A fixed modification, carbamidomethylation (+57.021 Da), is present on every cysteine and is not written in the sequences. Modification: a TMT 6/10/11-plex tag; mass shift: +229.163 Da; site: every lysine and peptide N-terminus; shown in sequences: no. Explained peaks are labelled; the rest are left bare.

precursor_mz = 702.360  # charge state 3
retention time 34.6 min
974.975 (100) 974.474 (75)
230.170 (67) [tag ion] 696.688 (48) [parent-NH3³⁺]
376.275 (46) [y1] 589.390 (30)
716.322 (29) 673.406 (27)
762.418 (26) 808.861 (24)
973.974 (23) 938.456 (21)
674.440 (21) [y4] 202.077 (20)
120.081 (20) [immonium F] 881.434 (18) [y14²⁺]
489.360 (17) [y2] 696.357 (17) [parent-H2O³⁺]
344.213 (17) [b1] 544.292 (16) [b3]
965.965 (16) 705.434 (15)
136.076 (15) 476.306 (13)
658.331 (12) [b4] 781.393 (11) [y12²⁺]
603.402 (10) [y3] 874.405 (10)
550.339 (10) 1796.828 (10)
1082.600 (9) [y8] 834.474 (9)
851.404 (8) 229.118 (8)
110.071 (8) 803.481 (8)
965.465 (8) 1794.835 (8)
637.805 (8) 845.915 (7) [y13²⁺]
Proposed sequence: NAENMSFSAVEANIK plus a sodium ion in place of a proton (+21.982 Da), site not determined - high

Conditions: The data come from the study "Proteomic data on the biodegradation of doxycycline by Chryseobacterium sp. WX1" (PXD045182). Organism: Chryseobacterium sp. P567. Sample details: strain: WX1; material: cells; time: 24 h; medium: doxycycline degradation medium. Digestion enzyme: trypsin. Fragmentation: HCD; instrument: Orbitrap Exploris 480.